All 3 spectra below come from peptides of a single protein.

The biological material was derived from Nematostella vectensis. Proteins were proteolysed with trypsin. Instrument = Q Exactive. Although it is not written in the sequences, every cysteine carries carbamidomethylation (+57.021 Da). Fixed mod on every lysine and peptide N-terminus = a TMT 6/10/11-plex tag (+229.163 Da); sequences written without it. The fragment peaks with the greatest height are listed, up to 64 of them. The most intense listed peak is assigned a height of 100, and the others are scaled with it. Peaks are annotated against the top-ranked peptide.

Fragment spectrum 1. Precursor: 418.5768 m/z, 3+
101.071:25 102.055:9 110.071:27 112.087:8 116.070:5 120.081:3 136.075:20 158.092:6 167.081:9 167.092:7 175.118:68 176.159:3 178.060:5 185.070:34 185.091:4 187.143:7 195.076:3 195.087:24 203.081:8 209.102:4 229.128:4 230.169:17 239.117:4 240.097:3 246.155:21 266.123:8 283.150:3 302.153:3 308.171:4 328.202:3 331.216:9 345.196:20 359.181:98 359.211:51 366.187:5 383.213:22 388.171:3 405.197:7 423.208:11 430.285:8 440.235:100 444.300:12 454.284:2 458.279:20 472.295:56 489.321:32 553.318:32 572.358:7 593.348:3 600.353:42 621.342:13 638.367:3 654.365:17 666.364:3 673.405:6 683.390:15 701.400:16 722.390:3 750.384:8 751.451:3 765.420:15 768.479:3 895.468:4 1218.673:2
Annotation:
* 101.07 = imm(Q)
* 102.06 = imm(E)
* 110.07 = imm(H)
* 112.09 = imm(R-NH3)
* 158.09 = y1-NH3+
* 167.09 = internal GH-CO
* 175.12 = y1+
* 195.09 = internal GH
* 209.10 = internal HA
* 229.13 = y2-NH3+
* 230.17 = cleaved tag
* 246.16 = y2+
* 266.12 = internal GHA
* 308.17 = internal LGH
* 331.22 = a1+
* 359.21 = b1+
* 366.19 = y3-NH3+
* 383.21 = y3+
* 423.21 = y4-NH3+
* 440.24 = y4+
* 444.30 = a2+
* 454.28 = b2-H2O+
* 472.30 = b2+
* 553.32 = y5+
* 572.36 = a3+
* 600.35 = b3+
* 654.37 = y6+
* 673.41 = a4+
* 683.39 = b4-H2O+
* 701.40 = b4+
Top hit: ELQTLGHAR (99%)

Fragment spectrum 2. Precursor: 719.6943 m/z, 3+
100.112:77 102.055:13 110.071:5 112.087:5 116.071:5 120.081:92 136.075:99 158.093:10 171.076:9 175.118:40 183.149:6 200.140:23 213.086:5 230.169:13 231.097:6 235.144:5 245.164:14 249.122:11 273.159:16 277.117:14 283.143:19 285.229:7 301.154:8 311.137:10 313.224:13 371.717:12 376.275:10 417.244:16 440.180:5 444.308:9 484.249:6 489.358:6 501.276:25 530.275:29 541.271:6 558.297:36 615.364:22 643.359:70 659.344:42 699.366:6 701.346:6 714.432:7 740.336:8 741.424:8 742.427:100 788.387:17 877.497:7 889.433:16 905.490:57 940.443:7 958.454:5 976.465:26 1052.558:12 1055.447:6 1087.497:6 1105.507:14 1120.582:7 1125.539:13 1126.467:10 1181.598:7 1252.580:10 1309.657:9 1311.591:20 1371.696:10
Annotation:
* 102.06 = imm(E)
* 112.09 = imm(R-NH3)
* 120.08 = imm(F)
* 136.08 = imm(Y)
* 158.09 = y1-NH3+
* 175.12 = y1+
* 213.09 = internal TE-H2O
* 230.17 = cleaved tag
* 231.10 = internal TE
* 249.12 = internal FE-CO
* 277.12 = internal FE
* 283.14 = internal YF-CO
* 311.14 = internal YF
* 440.18 = internal YFE
* 484.25 = y4-NH3+
* 501.28 = y4+
* 530.28 = b3+
* 541.27 = y5-NH3+
* 558.30 = y5+
* 615.36 = a4+
* 643.36 = b4+
* 659.34 = y6+
* 714.43 = a5+
* 742.43 = b5+
* 788.39 = y7+
* 877.50 = a6+
* 889.43 = y8+
* 905.49 = b6+
* 958.45 = y9-H2O+
* 976.47 = y9+
* 1052.56 = b7+
* 1087.50 = y10-H2O+
* 1105.51 = y10+
* 1181.60 = b8+
* 1252.58 = y11+
Top hit: ENGIVYFESTETGPTQR (99%)

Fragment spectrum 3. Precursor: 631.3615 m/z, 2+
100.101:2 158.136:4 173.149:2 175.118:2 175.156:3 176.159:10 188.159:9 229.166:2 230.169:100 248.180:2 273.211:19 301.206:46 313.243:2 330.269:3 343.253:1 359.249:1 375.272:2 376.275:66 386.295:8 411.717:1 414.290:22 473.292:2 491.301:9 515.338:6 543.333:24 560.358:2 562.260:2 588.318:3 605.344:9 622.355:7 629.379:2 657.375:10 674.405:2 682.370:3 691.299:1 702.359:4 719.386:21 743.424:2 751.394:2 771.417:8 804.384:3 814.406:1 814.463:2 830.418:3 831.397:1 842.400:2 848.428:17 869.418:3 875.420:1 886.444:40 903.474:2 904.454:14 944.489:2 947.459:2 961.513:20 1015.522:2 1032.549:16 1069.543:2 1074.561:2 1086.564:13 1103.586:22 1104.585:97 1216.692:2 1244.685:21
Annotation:
* 230.17 = cleaved tag
* 273.21 = a1+
* 301.21 = b1+
* 359.25 = y1-NH3+
* 376.28 = y1+
* 386.30 = a2+
* 414.29 = b2+
* 473.29 = y2-H2O+
* 491.30 = y2+
* 515.34 = a3+
* 543.33 = b3+
* 588.32 = y3-NH3+
* 605.34 = y3+
* 622.36 = parent-H2O++
* 629.38 = a4+
* 657.38 = b4+
* 702.36 = y4-NH3+
* 719.39 = y4+
* 743.42 = a5+
* 771.42 = b5+
* 830.42 = y5-H2O+
* 831.40 = y5-NH3+
* 848.43 = y5+
* 869.42 = b6-NH3+
* 886.44 = b6+
* 944.49 = y6-NH3+
* 961.51 = y6+
Top hit: ALENNDK (99%)

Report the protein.
Dipeptidyl-peptidase IV (NEMVEDRAFT_v1g197301, A7RHS0).

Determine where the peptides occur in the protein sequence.
ENGIVYFESTETGPTQR (687-703), ALENNDK (762-768), ELQTLGHAR (772-780).

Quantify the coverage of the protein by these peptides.
The peptides include 33 of the 1229 residues of the protein (3%).